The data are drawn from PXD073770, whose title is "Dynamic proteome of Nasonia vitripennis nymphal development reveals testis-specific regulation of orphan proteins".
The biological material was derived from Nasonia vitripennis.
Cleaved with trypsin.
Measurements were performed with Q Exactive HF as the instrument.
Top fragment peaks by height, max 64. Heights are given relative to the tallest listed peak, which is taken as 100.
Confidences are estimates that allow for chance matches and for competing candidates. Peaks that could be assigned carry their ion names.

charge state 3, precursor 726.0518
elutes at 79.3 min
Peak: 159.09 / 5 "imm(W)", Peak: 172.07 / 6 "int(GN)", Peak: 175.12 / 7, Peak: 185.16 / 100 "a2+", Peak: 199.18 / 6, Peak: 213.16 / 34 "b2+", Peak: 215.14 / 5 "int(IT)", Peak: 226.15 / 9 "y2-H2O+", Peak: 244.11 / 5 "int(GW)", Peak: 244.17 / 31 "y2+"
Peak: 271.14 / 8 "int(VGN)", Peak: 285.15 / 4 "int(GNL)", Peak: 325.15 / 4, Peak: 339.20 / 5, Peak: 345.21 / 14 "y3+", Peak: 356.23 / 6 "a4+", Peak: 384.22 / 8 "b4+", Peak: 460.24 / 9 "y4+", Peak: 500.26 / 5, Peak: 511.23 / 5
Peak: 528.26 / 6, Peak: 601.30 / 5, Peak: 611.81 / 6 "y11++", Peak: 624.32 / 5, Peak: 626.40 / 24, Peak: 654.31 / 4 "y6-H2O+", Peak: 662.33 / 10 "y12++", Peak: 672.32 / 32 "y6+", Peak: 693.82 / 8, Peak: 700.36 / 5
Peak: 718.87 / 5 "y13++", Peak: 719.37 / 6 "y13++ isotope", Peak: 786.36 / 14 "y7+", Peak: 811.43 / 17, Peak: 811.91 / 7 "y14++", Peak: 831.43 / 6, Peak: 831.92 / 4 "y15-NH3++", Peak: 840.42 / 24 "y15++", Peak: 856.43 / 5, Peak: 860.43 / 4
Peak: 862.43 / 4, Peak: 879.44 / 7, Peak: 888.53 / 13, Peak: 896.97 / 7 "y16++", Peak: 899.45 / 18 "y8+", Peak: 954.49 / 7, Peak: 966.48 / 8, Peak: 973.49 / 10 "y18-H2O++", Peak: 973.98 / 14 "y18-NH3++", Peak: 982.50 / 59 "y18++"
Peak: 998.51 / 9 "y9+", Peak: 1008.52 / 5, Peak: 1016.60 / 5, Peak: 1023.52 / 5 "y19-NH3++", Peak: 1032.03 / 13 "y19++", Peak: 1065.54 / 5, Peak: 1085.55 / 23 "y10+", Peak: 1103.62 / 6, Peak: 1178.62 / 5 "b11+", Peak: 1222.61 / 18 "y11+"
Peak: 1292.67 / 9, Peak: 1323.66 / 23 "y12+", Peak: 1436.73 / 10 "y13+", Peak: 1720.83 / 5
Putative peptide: IVGNLGWITHSVLNPDDTPK
Confidence: secure, 99%
Not ruled out: none found
Theoretical neutral mass: 2175.1324 Da; Precursor error: +0.5 ppm; Backbone bonds with an ion: 16 of 19; Organism: Nasonia vitripennis; Order not shown by the fragments: G3-N4, P15-D16, P19-K20